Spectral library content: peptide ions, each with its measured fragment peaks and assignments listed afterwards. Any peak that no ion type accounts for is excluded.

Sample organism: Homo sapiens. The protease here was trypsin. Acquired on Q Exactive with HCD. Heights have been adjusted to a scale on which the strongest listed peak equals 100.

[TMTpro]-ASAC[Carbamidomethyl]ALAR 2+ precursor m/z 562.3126
112.087	15	immonium R-NH3
158.092	25	y1-NH3
175.119	100	y1
229.129	14	y2-NH3
305.214	23	whole tag
376.252	17	b1
390.144	13	internal SAC[Carbamidomethyl]A
534.320	17	b3
694.351	23	b4
748.378	12	y7
765.388	36	b5
Confidence in the match: very high, 99%

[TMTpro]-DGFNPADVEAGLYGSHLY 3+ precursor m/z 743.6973
110.072	22	immonium H
120.081	15	immonium F
136.076	7	immonium Y
141.102	6	internal PA-CO
169.097	6	internal PA
223.155	7	internal HL-CO
225.098	7	internal SH
229.118	3	internal VE
251.150	11	internal HL
264.109	3	internal GSH-H2O
282.120	12	internal GSH
284.124	55	internal PAD
338.182	4	internal SHL
395.204	5	internal GSHL
398.167	3	internal NPAD
420.241	9	b1
432.224	10	y3
445.183	4	internal YGSH
477.263	20	b2
558.267	7	y5-H2O
576.278	6	y5
596.336	11	a3
624.331	31	b3
710.379	10	a4
738.374	100	b4
909.446	5	y8
980.482	3	y9
1021.490	16	b7
Confidence in the match: very high, 99%